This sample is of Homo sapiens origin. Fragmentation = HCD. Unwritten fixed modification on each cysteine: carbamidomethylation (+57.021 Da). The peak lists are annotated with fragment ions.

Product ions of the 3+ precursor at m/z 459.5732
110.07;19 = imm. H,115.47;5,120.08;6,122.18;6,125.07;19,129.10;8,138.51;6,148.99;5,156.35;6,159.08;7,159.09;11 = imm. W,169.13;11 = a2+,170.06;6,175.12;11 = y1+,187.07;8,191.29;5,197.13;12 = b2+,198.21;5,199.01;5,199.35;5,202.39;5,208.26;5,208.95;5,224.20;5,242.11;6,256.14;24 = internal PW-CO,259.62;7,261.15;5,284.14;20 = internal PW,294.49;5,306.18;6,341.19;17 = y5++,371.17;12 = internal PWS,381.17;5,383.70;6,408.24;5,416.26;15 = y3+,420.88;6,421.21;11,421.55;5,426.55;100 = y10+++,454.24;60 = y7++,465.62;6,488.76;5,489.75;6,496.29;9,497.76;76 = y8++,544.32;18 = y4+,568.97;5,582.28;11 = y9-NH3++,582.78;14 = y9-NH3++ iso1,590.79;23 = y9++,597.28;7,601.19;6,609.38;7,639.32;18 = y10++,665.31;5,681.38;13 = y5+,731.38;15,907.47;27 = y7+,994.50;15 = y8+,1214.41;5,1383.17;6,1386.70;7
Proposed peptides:
#1 VPWSPEHQLQR: 99%
Calculated monoisotopic mass: 1375.6997 Da; Precursor mass error: -1.4 ppm; Explained intensity: 65%; Stretches of unproven order: P5-E6, L9-Q10